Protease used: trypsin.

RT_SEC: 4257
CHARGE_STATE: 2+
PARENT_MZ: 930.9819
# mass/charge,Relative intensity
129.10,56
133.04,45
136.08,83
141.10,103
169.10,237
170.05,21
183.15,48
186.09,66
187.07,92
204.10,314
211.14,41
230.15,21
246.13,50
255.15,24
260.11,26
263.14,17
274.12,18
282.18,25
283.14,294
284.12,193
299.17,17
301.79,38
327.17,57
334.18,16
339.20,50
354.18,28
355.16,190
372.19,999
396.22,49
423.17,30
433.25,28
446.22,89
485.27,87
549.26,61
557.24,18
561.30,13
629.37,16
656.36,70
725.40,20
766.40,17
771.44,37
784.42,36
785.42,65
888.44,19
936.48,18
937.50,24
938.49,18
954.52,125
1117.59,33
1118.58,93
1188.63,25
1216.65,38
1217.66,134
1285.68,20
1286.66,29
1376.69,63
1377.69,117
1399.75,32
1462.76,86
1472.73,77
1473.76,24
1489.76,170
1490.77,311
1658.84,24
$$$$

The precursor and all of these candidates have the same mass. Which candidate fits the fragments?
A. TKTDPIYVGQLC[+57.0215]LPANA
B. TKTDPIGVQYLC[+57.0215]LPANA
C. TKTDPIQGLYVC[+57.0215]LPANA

Answer C: TKTDPIQGLYVC[+57.0215]LPANA. Match counts for b and y ions: 9 for A, 9 for B and 12 for C.

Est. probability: 99%
Fragment matches: 133.04 -> C(cam) immonium, 136.08 -> Y immonium, 141.10 -> int(PA-CO), 169.10 -> int(PA), 183.15 -> int(PI-CO), 186.09 -> y2-H2O, 187.07 -> y2-NH3, 204.10 -> y2, 211.14 -> int(PI), 230.15 -> b2, 246.13 -> int(C[+57.0215]L-CO), 260.11 -> int(VC[+57.0215]), 263.14 -> int(YV), 274.12 -> int(C[+57.0215]L), 282.18 -> int(LPA), 283.14 -> int(PAN), 299.17 -> int(IQG), 334.18 -> int(GLY), 339.20 -> int(PIQ), 354.18 -> y4-H2O, 355.16 -> y4-NH3, 372.19 -> y4, 396.22 -> int(PIQG), 423.17 -> int(YVC[+57.0215]), 446.22 -> b4, 485.27 -> y5, 656.36 -> b6, 766.40 -> b7-H2O, 784.42 -> b7, 937.50 -> b9-NH3, 954.52 -> b9, 1117.59 -> b10, 1216.65 -> b11, 1376.69 -> b12, 1472.73 -> b13-NH3, 1489.76 -> b13